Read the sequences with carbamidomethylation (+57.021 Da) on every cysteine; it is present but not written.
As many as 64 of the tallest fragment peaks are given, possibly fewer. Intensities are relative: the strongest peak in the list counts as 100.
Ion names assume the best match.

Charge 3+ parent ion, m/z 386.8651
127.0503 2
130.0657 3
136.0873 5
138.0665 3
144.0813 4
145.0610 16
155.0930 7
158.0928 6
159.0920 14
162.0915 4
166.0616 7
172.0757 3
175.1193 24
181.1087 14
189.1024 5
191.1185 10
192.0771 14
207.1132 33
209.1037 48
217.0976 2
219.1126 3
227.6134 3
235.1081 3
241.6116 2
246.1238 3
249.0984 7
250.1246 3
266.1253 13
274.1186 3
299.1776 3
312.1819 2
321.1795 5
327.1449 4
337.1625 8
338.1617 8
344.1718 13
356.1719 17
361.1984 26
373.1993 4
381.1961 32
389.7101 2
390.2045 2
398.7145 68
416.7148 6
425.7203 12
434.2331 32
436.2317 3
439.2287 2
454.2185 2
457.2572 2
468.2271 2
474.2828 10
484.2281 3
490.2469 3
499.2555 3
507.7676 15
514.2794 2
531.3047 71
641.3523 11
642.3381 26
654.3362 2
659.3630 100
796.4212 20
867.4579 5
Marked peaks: 175.1193 is y1+, 361.1984 is y2+, 474.2828 is y3+, 531.3047 is y4+, 659.3630 is y5+, 796.4212 is y6+, 398.7145 is y6++, 867.4579 is y7+, 434.2331 is y7++, 507.7676 is y8++, 145.0610 is b2+, 158.0928 is y1-NH3+, 344.1718 is y2-NH3+, 457.2572 is y3-NH3+, 514.2794 is y4-NH3+, 642.3381 is y5-NH3+, 390.2045 is y6-NH3++, 425.7203 is y7-NH3++, 499.2555 is y8-NH3++, 127.0503 is b2-H2O+, 274.1186 is b3-H2O+, 241.6116 is b5-H2O++, 484.2281 is b9-NH3++, 181.1087 is int(AH-CO), 191.1185 is int(FA-CO), 207.1132 is int(SF-CO), 209.1037 is int(AH), 217.0976 is int(SF-H2O), 219.1126 is int(FA), 235.1081 is int(SF), 266.1253 is int(HQ), 337.1625 is int(AHQ), 356.1719 is int(FAH), 436.2317 is int(HQGL), 159.0920 is Imm-W
Likeliest peptide: GSFAHQGLWR (99%)
Modifications: none
Theoretical neutral mass: 1157.5730 Da
Error: +0.4 ppm
Share of listed intensity explained: 80%
Cleavages seen: 8 of 9
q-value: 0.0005
From protein: Lens fiber membrane intrinsic protein (LIM2, P55344)
Protein's organism: Homo sapiens
Observed mass: 1157.573 Da
Peptide ends: one end was not made by the enzyme
Residues whose order the peaks leave open: G1-S2

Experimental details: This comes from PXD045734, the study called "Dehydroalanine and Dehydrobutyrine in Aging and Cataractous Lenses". Biological source: Homo sapiens. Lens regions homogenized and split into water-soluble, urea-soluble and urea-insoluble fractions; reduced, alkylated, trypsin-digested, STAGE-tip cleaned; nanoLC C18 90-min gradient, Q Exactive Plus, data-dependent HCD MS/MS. Sample details: material: lens fiber cells; extract: urea-insoluble fraction. Protein cleavage by trypsin. How were the ions fragmented? By HCD.